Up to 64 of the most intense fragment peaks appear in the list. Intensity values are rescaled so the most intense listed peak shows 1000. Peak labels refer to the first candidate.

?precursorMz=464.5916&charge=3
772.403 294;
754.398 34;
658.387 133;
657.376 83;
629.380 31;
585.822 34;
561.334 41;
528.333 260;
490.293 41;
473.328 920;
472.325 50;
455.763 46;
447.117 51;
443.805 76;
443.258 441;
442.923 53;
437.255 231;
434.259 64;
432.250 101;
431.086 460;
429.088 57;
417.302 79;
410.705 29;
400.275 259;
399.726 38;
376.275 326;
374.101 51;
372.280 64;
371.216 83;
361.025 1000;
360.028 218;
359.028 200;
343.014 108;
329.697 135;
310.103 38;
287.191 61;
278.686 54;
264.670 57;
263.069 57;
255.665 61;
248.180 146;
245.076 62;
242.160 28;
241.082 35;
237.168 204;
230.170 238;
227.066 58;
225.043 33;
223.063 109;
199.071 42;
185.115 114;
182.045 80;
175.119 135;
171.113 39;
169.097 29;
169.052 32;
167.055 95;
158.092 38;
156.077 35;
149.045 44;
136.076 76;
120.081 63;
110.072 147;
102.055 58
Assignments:
376.28	y1
473.33	y2
237.17	y2++
287.19	b1
400.28	b2
528.33	b3
657.38	b4
772.40	b5
754.40	b5-H2O
372.28	a2
629.38	a4
443.26	parent-CH4SO+++
102.06	imm(E)
230.17	cleaved tag
Best candidate: [+229.1629]-GLQEDM[+15.9949]PK[+229.1629], probability 99%
PTMs: a TMT 6/10/11-plex tag on the N-terminus, oxidation on M6 and a TMT 6/10/11-plex tag on K8
Molecular formula: C54[13C]8H104N12[15N]2O19S
Precursor error: -0.2 ppm
Explained intensity: 39%
Bond coverage: 7 of 7
Species: Oceanidesulfovibrio marinus

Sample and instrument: Organism of origin: Oceanidesulfovibrio marinus. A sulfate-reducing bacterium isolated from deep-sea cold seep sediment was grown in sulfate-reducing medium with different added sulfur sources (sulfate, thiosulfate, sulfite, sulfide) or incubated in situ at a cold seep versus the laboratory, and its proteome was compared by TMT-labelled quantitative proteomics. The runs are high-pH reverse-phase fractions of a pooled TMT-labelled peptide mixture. Digestion enzyme: trypsin. The instrument in this experiment was Q Exactive Plus; ions were fragmented by HCD.